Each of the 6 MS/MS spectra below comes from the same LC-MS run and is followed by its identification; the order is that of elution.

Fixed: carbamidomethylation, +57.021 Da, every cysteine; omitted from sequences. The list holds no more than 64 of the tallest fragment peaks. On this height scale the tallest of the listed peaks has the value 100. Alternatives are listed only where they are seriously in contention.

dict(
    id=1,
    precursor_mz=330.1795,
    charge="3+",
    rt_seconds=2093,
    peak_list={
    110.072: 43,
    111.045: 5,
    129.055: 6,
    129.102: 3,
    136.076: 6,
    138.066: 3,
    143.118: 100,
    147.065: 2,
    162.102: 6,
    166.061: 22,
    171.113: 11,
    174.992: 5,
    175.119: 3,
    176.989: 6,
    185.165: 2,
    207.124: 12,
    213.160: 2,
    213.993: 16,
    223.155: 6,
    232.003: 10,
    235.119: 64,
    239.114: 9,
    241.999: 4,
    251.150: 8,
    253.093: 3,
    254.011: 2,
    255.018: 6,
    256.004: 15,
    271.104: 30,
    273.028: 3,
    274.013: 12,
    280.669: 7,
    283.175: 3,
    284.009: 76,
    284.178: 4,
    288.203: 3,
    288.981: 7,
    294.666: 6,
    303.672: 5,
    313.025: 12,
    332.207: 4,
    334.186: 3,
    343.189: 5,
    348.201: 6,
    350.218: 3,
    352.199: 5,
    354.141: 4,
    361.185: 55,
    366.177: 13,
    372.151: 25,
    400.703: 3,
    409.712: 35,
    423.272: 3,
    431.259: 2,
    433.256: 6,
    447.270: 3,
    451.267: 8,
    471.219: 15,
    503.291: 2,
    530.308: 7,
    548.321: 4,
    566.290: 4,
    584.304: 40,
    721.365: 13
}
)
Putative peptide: GIPHLVTHD
Confidence: 0.99
Alternative assignments: none
Calculated mass: 987.5138 Da
Share of listed intensity explained: 63%
Neutral mass: 987.517 Da
Fragment matches: {"y2+": 271.104, "y3+": 372.151, "y4+": 471.219, "y5+": 584.304, "y6+": 721.365, "y6++": 361.185, "y7++": 409.712, "b2+": 171.113, "y2-H2O+": 253.093, "y3-H2O+": 354.141, "y5-H2O+": 566.290, "y7-H2O++": 400.703, "a2+": 143.118, "internal LV-CO": 185.165, "internal PH-CO": 207.124, "internal LV": 213.160, "internal HL-CO": 223.155, "internal PH": 235.119, "internal TH": 239.114, "internal HL": 251.150, "internal IPH": 348.201, "internal HLV": 350.218, "internal PHLV": 447.270, "internal HLVT": 451.267, "internal PHLVT": 548.321, "imm(H)": 110.072}

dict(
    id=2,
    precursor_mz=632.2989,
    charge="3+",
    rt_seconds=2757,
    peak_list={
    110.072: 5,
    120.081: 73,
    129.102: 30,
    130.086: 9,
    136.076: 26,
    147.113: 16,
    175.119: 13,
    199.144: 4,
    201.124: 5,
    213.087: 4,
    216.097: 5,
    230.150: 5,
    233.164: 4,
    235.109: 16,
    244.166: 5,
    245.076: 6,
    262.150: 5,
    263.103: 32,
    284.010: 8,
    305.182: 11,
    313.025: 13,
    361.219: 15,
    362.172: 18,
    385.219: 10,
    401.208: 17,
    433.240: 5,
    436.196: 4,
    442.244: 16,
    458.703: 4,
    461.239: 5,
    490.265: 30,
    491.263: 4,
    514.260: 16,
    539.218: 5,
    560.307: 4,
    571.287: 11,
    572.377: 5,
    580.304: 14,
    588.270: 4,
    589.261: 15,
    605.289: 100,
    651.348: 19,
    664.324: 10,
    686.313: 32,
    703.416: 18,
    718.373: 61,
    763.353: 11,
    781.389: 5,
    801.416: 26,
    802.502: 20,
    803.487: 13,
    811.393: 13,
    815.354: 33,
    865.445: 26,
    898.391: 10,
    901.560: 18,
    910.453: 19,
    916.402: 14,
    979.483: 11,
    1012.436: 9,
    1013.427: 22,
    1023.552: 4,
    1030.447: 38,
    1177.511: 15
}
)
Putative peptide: RGLDEDETNFLDEVSR
Confidence: 0.99
Alternative assignments: none
Calculated mass: 1893.8704 Da
Share of listed intensity explained: 54%
Protein: PSME3-interacting protein (PSME3IP1, Q9GZU8)
Protein positions: 80-95
Species: Homo sapiens
Neutral mass: 1893.875 Da
Fragment matches: {"y1+": 175.119, "y2+": 262.150, "y3+": 361.219, "y4+": 490.265, "y5+": 605.289, "y6+": 718.373, "y7+": 865.445, "y8+": 979.483, "b4+": 442.244, "b5+": 571.287, "b6+": 686.313, "b7+": 815.354, "b8+": 916.402, "b8++": 458.703, "b9+": 1030.447, "b10+": 1177.511, "b10++": 589.261, "y5-NH3+": 588.270, "b8-H2O+": 898.391, "b9-H2O+": 1012.436, "b9-NH3+": 1013.427, "internal TN": 216.097, "internal DE": 245.076, "imm(F)": 120.081}

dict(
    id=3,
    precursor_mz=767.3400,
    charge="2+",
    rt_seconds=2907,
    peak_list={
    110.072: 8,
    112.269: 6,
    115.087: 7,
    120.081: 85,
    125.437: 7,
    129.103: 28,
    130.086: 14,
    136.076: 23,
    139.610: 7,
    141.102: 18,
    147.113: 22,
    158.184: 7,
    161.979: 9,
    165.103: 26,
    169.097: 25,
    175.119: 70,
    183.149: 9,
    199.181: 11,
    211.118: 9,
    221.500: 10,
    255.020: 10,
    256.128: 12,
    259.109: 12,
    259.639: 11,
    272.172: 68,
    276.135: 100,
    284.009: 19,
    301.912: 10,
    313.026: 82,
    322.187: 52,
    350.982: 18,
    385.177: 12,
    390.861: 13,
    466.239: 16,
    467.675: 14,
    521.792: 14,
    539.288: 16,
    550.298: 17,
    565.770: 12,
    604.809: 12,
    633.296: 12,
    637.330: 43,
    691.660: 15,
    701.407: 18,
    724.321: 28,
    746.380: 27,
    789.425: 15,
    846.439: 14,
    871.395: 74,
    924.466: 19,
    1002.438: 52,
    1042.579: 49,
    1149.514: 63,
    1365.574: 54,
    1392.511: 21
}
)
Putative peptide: PASEFMFEEGSFR
Confidence: 0.99
Alternative assignments: none
Calculated mass: 1532.6606 Da
Share of listed intensity explained: 39%
Neutral mass: 1532.665 Da
Fragment matches: {"y1+": 175.119, "y2+": 322.187, "y4+": 466.239, "y6+": 724.321, "y7+": 871.395, "y8+": 1002.438, "y9+": 1149.514, "y11+": 1365.574, "b2+": 169.097, "b3+": 256.128, "b4+": 385.177, "a2+": 141.102, "imm(F)": 120.081}

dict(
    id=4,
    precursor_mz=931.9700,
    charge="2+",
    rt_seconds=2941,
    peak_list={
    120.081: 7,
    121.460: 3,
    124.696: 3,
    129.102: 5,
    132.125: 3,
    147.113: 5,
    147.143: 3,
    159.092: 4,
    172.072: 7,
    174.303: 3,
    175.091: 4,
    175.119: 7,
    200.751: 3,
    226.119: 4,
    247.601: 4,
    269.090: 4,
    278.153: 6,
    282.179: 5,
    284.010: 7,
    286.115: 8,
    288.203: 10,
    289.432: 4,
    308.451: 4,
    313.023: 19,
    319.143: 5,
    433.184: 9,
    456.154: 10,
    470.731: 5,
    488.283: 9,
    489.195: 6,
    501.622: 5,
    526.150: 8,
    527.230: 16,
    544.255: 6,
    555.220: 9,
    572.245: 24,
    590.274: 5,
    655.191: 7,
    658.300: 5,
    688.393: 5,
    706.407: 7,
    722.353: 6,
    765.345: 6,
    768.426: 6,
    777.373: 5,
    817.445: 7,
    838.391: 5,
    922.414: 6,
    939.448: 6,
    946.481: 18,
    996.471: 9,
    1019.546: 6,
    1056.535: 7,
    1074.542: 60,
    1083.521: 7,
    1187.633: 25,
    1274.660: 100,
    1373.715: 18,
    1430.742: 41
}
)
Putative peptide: GNNFGVSIQEETVAELR
Confidence: 0.99
Alternative assignments: none
Calculated mass: 1861.9170 Da
Share of listed intensity explained: 62%
Protein: Proteasome activator complex subunit 3 (PSME3, P61289)
Protein positions: 150-166
Species: Homo sapiens
Neutral mass: 1861.925 Da
Fragment matches: {"y1+": 175.119, "y2+": 288.203, "y4+": 488.283, "y6+": 688.393, "y7+": 817.445, "y8+": 946.481, "y9+": 1074.542, "y10+": 1187.633, "y11+": 1274.660, "y12+": 1373.715, "y13+": 1430.742, "b2+": 172.072, "b3+": 286.115, "b4+": 433.184, "y9-H2O+": 1056.535, "b3-NH3+": 269.090, "b6-NH3+": 572.245, "b7-H2O+": 658.300, "internal NFG": 319.143, "imm(F)": 120.081}

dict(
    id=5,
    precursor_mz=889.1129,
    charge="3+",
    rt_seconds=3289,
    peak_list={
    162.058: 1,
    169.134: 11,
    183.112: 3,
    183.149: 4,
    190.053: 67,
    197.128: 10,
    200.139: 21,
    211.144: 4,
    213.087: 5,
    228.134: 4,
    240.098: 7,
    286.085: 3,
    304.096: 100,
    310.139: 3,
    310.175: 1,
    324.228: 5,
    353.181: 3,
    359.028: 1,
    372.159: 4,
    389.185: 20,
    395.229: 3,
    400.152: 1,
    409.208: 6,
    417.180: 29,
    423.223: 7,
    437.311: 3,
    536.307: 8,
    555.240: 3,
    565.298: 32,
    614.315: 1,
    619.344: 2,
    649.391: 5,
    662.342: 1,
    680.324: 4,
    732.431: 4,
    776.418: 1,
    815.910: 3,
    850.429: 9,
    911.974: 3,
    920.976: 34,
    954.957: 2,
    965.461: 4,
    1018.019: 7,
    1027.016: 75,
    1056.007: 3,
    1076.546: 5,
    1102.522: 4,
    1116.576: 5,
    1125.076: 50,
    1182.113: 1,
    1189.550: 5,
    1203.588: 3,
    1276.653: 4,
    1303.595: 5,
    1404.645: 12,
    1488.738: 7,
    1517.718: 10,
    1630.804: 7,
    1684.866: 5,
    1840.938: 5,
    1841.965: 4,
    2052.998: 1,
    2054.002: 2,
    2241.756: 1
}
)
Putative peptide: [Acetyl]-M[Oxidation]NLPVPDPILLTNSHDGLDGPTYK
Confidence: 0.99
Alternative assignments: none
Calculated mass: 2664.3105 Da
Share of listed intensity explained: 92%
Protein: Proteasome activator complex subunit 3 (PSME3, P61289)
Protein positions: 62-85
Species: Homo sapiens
Neutral mass: 2664.317 Da
Fragment matches: {"y2+": 310.175, "y5+": 565.298, "y6+": 680.324, "y8+": 850.429, "y9+": 965.461, "y10+": 1102.522, "y11+": 1189.550, "y12+": 1303.595, "y13+": 1404.645, "y14+": 1517.718, "y15+": 1630.804, "y15++": 815.910, "y17+": 1840.938, "y17++": 920.976, "y19+": 2052.998, "y19++": 1027.016, "y20++": 1076.546, "y21++": 1125.076, "b1+": 190.053, "b2+": 304.096, "b3+": 417.180, "y17-H2O++": 911.974, "y19-H2O++": 1018.019, "y21-NH3++": 1116.576, "b2-CH4SO+": 240.098, "b2-H2O+": 286.085, "b3-CH4SO+": 353.181, "b3-NH3+": 400.152, "a1+": 162.058, "a3+": 389.185, "internal PV-CO": 169.134, "internal LP-CO": 183.149, "internal PV": 197.128, "internal NL-CO": 200.139, "internal LP": 211.144, "internal PD": 213.087, "internal NL": 228.134, "internal PDP": 310.139, "internal PIL": 324.228, "internal PVPD": 409.208, "internal PDPI": 423.223, "internal PILL": 437.311, "internal PDPIL": 536.307, "internal PVPDPI": 619.344, "internal PDPILL": 649.391, "y19+ 13C": 2054.002}

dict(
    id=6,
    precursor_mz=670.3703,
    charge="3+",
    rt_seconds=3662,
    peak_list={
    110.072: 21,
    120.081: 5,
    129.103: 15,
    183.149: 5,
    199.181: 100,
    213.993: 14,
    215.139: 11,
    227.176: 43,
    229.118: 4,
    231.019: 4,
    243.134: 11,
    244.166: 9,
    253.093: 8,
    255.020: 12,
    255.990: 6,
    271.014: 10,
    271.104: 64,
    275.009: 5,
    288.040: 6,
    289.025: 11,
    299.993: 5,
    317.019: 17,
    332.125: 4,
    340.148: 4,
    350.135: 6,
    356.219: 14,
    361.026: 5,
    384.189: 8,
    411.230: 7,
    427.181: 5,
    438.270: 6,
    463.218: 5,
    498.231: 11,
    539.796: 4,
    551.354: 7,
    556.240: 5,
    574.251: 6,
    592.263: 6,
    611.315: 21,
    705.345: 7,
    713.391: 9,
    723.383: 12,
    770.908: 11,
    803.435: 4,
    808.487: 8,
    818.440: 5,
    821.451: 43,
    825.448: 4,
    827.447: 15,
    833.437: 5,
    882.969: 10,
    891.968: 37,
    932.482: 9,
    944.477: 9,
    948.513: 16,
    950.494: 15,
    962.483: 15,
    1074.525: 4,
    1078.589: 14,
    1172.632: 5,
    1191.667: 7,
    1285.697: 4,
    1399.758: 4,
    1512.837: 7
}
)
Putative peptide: LLELDSFLKEPILNIHD
Confidence: 0.99
Alternative assignments: none
Calculated mass: 2008.0881 Da
Share of listed intensity explained: 70%
Protein: Proteasome activator complex subunit 3 (PSME3, P61289)
Protein positions: 38-54
Species: Homo sapiens
Neutral mass: 2008.089 Da
Fragment matches: {"y2+": 271.104, "y3+": 384.189, "y4+": 498.231, "y5+": 611.315, "y7+": 821.451, "y7++": 411.230, "y8+": 950.494, "y9+": 1078.589, "y9++": 539.796, "y10+": 1191.667, "y12++": 713.391, "y13++": 770.908, "y14++": 827.447, "y15++": 891.968, "y16++": 948.513, "b2+": 227.176, "b3+": 356.219, "b11+": 1285.697, "y2-H2O+": 253.093, "y7-H2O+": 803.435, "y8-H2O+": 932.482, "y15-H2O++": 882.969, "a2+": 199.181, "internal LE-CO": 215.139, "internal LD": 229.118, "internal LE": 243.134, "internal DSF-H2O": 332.125, "internal DSF": 350.135, "internal PILN": 438.270, "internal LDSF": 463.218, "internal PILNI": 551.354, "imm(H)": 110.072, "imm(F)": 120.081}

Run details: The sample was taken from Homo sapiens. The spectra were recorded with HCD fragmentation.